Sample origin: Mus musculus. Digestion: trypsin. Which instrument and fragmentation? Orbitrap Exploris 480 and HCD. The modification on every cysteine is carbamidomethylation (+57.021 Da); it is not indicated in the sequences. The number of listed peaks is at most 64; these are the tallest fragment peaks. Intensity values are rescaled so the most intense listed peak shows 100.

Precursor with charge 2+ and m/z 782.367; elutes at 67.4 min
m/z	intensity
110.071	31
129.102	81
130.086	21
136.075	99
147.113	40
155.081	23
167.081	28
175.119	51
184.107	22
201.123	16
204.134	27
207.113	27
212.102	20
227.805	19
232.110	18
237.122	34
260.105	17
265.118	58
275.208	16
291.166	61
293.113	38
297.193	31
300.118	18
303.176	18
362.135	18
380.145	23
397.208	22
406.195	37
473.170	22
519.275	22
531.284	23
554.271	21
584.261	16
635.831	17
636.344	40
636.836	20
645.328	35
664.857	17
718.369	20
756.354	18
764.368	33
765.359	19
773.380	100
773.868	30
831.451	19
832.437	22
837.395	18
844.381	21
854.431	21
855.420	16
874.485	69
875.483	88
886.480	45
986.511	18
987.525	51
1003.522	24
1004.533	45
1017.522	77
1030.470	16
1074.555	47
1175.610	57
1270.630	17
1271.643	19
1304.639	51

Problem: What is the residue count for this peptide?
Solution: 13 residues in total.

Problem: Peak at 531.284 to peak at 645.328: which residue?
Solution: The step is 114.044; asparagine (N) has residue mass 114.043 and matches it.

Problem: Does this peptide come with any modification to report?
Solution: No.

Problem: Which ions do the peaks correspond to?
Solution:
175.119	y(1) +R
303.176	y(2) +Q
531.284	y(4) +EV
645.328	y(5) +N
773.380	y(6) +Q
886.480	y(7) +L
987.525	y(8) +T
1074.555	y(9) +S
1175.610	y(10) +T
1304.639	y(11) +E
260.105	b(2) +QM
756.354	y(6)-17
473.170	b(4)-17
232.110	a(2)
773.868	p-17(2+)
362.135	internal-MET

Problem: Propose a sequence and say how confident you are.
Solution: QMETSTLQNEVQR (probable)

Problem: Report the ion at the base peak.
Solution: m/z 773.380 is y(6): the last 6 residues (QNEVQR), charge 1+.